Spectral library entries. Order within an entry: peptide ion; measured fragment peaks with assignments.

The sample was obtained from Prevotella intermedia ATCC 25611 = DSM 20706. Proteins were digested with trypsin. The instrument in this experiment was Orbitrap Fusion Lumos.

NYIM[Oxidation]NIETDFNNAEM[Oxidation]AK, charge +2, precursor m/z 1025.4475
120.080[6] = immonium F
129.102[7] = y1-H2O
136.076[30] = immonium Y
146.060[7]
147.113[11] = y1
178.246[19]
180.102[17]
181.134[6]
226.119[6]
233.092[10]
250.119[100] = a2
261.127[13] = int(IM[Oxidation])
262.086[29] = int(M[Oxidation]N)
278.114[62] = b2
301.187[9] = y3-CH4SO
311.173[8]
346.176[6]
347.175[8] = y3-H2O
358.141[8]
365.186[17] = y3
373.187[13] = b3-H2O
375.170[44] = int(IM[Oxidation]N)
391.198[59] = b3
424.191[10] = int(YIM[Oxidation])
430.230[9] = y4-CH4SO
452.184[9]
488.253[8] = int(IM[Oxidation]NI)
494.229[16] = y4
501.267[13] = y5-CH4SO
538.234[15] = b4
565.266[12] = y5
615.312[10] = y6-CH4SO
618.222[8]
635.250[13] = b5-NH3
652.277[10] = b5
679.308[18] = y6
701.365[6] = b6-CH4SO
720.334[7]
729.353[10] = y7-CH4SO
765.362[10] = b6
775.292[6]
793.350[11] = y7
876.420[18] = y8-CH4SO
940.417[24] = y8
991.450[15] = y9-CH4SO
1055.448[16] = y9
1092.496[26] = y10-CH4SO
1156.494[32] = y10
1203.528[16]
1221.537[45] = y11-CH4SO
1267.522[7] = y11-H2O
1268.517[8] = y11-NH3
1285.537[47] = y11
1295.525[8]
1302.564[8]
1328.555[6]
1334.625[11] = y12-CH4SO
1398.622[16] = y12
1448.669[14] = y13-CH4SO
1449.672[14] = y13-CH4SO 13C
1512.665[17] = y13
1531.697[13]
1595.704[12] = y14-CH4SO
1659.689[6] = y14
Confidence in the match: 0.99

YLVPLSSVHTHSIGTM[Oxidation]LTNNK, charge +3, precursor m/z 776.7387
110.071[4] = immonium H
129.102[9] = y1-H2O
136.076[35] = immonium Y
147.113[5] = y1
178.246[5]
183.149[15] = int(PL-CO)
197.129[4] = int(VP)
211.144[9] = int(PL)
249.160[89] = a2
261.156[6] = y2
277.155[100] = b2
289.162[3]
298.176[3] = int(PLS)
358.172[3] = y3-NH3
367.198[3]
375.199[7] = y3
376.223[9] = b3
385.209[4] = int(PLSS)
466.265[4]
476.247[13] = y4
589.332[4] = y5
593.340[4]
621.335[8] = int(PLSSVH)
630.669[4]
645.665[5]
651.667[13] = y18^3
704.372[5]
722.383[5] = y20^3
735.359[4] = y13^2
736.365[5] = y6
748.895[3]
767.869[3]
830.435[6] = y8-CH4SO
831.432[7]
839.927[9] = y16-CH4SO^2
859.440[3]
862.927[5] = y16-H2O^2
863.424[6] = y16-H2O^2 13C
871.929[16] = y16^2
894.436[10] = y8
904.947[3]
928.467[7] = y17^2
928.971[11] = y17^2 13C
935.992[6]
936.490[14]
944.997[28] = y18-CH4SO^2
946.489[11]
967.990[9] = y18-H2O^2
968.489[16] = y18-H2O^2 13C
976.996[48] = y18^2
994.528[6] = y19-CH4SO^2
1007.520[4] = y9
1026.529[7] = y19^2
1027.031[10] = y19^2 13C
1030.545[6]
1059.559[4]
1094.550[7] = y10
1167.609[5] = y11-CH4SO
1231.609[7] = y11
1268.658[4] = y12-CH4SO
1332.654[6] = y12
1364.658[3]
1405.718[4] = y13-CH4SO
1470.708[4]
Confidence in the match: 0.99

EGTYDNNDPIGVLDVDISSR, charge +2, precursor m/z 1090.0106
136.075[18] = immonium Y
169.061[2] = b2-H2O
175.119[9] = y1
178.246[6]
183.149[5]
224.103[2]
230.077[3] = int(DN)
237.123[4]
242.113[2]
252.097[2]
262.151[6] = y2
268.165[4] = int(PIG)
270.109[7] = b3-H2O
279.098[5] = int(YD)
288.119[7] = b3
327.094[3]
332.157[3] = y3-NH3
344.121[4] = int(DNN)
349.183[21] = y3
367.234[3] = int(PIGV)
387.166[6]
393.140[3] = int(YDN)
405.177[7]
423.188[3]
425.093[3]
433.172[5] = b4-H2O
442.122[3]
443.213[3] = int(LDVD)
445.242[2] = y4-NH3
459.146[4] = int(DNND)
462.230[2]
462.267[40] = y4
530.189[3]
548.200[6] = b5-H2O
566.210[2] = b5
577.295[20] = y5
595.345[4] = int(PIGVLD)
605.185[3]
617.221[3]
622.208[5]
676.363[33] = y6
719.395[2]
759.260[5]
791.390[26] = y7
809.440[3]
856.275[5]
857.261[5]
874.288[8]
887.449[2] = y8-NH3
891.312[5] = b8-H2O
892.302[5] = b8-NH3
904.474[40] = y8
909.324[3] = b8
1003.541[10] = y9
1060.564[64] = y10
1173.647[8] = y11
1252.689[6] = y12-H2O
1270.699[100] = y12
1385.727[11] = y13
1386.729[11] = y13 13C
1499.770[5] = y14
1500.770[6] = y14 13C
1613.808[5] = y15
1728.835[4] = y16
Confidence in the match: 0.99

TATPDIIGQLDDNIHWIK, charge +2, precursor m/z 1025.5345
110.071[5] = immonium H
136.076[7]
145.097[5] = a2
147.113[7] = y1
173.092[32] = b2
175.119[6]
213.087[55] = int(PD)
235.108[6]
260.197[7] = y2
272.176[7]
274.140[17] = b3
298.176[14]
306.145[8]
314.135[22] = int(TPD)
324.146[11] = int(HW)
326.172[75] = int(PDI)
344.146[5] = int(LDD)
399.224[9] = int(DIIG)
411.261[11]
427.220[15] = int(TPDI)
437.230[6] = int(IHW)
439.256[15] = int(PDII)
446.277[22] = y3
468.210[12] = b5-H2O
486.220[10] = b5
498.257[6]
553.299[6]
581.294[19] = b6-H2O
583.336[39] = y4
599.304[15] = b6
662.304[6]
694.380[8] = b7-H2O
739.329[6]
756.354[6]
810.464[13] = y6
848.422[6]
865.415[6]
888.969[15] = y15^2
893.413[19]
925.490[11] = y7
1006.495[11]
1040.520[24] = y8
1051.499[8]
1079.494[18]
1153.601[24] = y9
1164.581[6]
1192.578[24]
1264.632[9] = y10-NH3
1280.631[5]
1281.649[13] = y10
1293.624[15]
1294.626[34]
1305.658[11]
1321.657[10] = y11-NH3
1331.654[9]
1338.681[100] = y11
1357.626[8]
1358.629[10]
1359.625[13]
1451.766[44] = y12
1564.847[7] = y13
1679.870[6] = y14
1776.931[11] = y15
1777.932[16] = y15 13C
Confidence in the match: 0.99